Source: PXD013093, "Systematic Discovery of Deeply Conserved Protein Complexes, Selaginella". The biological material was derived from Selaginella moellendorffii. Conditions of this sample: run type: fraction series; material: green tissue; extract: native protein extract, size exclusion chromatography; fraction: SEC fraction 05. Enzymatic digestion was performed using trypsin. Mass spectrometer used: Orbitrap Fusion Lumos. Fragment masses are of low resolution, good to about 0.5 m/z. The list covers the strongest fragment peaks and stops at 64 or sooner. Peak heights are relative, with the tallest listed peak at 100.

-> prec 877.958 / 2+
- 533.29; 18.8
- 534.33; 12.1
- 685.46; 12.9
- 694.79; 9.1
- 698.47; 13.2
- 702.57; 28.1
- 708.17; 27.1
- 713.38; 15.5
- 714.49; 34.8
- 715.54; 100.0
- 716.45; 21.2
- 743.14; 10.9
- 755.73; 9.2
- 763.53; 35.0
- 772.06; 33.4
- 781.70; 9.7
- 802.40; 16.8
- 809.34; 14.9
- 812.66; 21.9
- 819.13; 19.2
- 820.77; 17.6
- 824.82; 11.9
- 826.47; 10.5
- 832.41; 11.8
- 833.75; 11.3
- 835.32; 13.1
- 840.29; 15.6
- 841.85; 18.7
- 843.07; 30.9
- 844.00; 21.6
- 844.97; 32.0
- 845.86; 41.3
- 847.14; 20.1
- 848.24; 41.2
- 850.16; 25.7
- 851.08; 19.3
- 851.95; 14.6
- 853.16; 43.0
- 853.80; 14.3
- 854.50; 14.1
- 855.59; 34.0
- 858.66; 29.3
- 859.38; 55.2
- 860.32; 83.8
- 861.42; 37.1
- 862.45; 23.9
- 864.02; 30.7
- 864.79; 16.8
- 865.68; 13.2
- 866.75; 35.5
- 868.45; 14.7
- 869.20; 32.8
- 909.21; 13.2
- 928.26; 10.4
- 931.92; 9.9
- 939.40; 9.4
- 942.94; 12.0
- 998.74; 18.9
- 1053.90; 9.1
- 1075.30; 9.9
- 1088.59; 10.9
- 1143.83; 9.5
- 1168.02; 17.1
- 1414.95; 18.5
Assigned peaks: 702.57 y7 | 1088.59 y11 | 772.06 y16^2 | 869.20 prec-H2O^2
Assignment: LVQPAASTEGVGSQSAPR (highly likely)
PTMs: none | Elemental formula: C73H123N23O27 | Calculated mass: 1753.8959 Da | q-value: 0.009 | From protein: BEACH domain-containing protein (SELMODRAFT_110788, D8S8E2) | Location: 1695-1712 | Protein's organism: Selaginella moellendorffii | Residues whose order the peaks leave open: L1-V2, Q3-S7, T8-V11, G12-R18